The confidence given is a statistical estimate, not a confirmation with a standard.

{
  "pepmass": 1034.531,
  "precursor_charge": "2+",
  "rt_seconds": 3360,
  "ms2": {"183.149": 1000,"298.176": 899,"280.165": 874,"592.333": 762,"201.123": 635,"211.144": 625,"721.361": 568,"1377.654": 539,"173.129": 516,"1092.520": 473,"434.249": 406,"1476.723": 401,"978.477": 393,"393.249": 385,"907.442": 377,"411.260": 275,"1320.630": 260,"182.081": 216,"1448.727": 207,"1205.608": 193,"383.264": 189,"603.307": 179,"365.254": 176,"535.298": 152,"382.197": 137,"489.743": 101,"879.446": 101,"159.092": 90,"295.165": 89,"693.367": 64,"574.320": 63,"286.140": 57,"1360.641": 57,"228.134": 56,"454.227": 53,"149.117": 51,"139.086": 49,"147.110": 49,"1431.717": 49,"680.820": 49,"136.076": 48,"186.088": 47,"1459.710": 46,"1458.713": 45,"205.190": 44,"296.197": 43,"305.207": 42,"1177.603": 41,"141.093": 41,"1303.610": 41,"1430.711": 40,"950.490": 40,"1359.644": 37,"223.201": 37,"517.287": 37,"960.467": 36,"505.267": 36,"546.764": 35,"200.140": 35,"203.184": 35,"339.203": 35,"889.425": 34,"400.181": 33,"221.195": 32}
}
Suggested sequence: (itraq8)-ETGEWANLDGVPISLY
P(correct): 0.80
Alternative assignments: (itraq8)-ETEGWANLDGVPISLY - 0.15
Fragment matches for the leading candidate: imm(Y) = 136.076; imm(W) = 159.092; internal IS-CO = 173.129; y1+ = 182.081; internal PI-CO = 183.149; internal AN = 186.088; internal NL-CO = 200.140; internal IS = 201.123; internal PI = 211.144; internal NL = 228.134; internal PIS-H2O = 280.165; internal LDG = 286.140; y2+ = 295.165; internal PIS = 298.176; y3+ = 382.197; internal NLDG = 400.181; internal PISL = 411.260; b1+ = 434.249; b2-H2O+ = 517.287; b2+ = 535.298; b3-H2O+ = 574.320; a4+ = 693.367; b4+ = 721.361; a5+ = 879.446; b5-H2O+ = 889.425; b5+ = 907.442; a6+ = 950.490; b6-H2O+ = 960.467; b6+ = 978.477; b7+ = 1092.520; a8+ = 1177.603; b8+ = 1205.608; b9-NH3+ = 1303.610; b9+ = 1320.630; b10-H2O+ = 1359.644; b10-NH3+ = 1360.641; b10+ = 1377.654; a11+ = 1448.727; b11-H2O+ = 1458.713; b11-NH3+ = 1459.710; b11+ = 1476.723

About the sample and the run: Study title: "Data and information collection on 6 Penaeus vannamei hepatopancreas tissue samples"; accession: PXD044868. organism=Penaeus vannamei. Shrimp (Penaeus vannamei) were injected with dsRNA against interferon regulatory factor (PvIRF) or control EGFP dsRNA, then infected with white spot syndrome virus 12 h later. Hepatopancreas was collected 12 h after infection, pooled into three subgroups per group, and profiled by iTRAQ quantitative proteomics. Sample conditions: material: hepatopancreas; treatment: white spot syndrome virus infection; time: 12 h post infection. Digestion protease: trypsin. Note that the instrument was Q Exactive HF.